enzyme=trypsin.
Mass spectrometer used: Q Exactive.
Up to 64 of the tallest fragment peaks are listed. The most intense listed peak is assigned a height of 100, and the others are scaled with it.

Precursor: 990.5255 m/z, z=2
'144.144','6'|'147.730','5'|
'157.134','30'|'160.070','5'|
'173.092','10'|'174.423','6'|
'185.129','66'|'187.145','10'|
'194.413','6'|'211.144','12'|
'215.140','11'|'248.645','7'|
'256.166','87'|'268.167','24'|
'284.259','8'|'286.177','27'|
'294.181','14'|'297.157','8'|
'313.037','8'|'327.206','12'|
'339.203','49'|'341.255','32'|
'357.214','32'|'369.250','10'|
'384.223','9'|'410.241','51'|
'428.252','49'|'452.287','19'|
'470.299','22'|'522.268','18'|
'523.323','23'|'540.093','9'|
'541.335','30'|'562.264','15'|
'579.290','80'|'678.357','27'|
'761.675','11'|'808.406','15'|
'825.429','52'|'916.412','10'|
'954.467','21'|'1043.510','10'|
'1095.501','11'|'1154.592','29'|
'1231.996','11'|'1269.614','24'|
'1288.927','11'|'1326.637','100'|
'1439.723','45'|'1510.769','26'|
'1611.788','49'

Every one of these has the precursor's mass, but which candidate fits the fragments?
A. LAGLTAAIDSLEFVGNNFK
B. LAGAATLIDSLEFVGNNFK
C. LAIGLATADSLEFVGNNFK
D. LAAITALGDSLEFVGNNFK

The peptide is LAAITALGDSLEFVGNNFK (D). Matched fragment ions of the b and y series: 9 for A, 10 for B, 9 for C and 17 for D.

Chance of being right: 0.99
Ions assigned: [(157.13, "a2"), (173.09, "internal-TA"), (185.13, "b2"), (187.15, "internal-IT-CO"), (215.14, "internal-IT"), (256.17, "b3"), (268.17, "internal-AIT-H2O"), (286.18, "internal-AIT"), (294.18, "y2"), (341.26, "a4"), (357.21, "internal-AAIT"), (369.25, "b4"), (452.29, "b5-H2O"), (470.30, "b5"), (522.27, "y4"), (523.32, "b6-H2O"), (541.34, "b6"), (562.26, "y5-NH3"), (579.29, "y5"), (678.36, "y6"), (808.41, "y7-NH3"), (825.43, "y7"), (954.47, "y8"), (1154.59, "y10"), (1269.61, "y11"), (1326.64, "y12"), (1439.72, "y13"), (1510.77, "y14"), (1611.79, "y15")]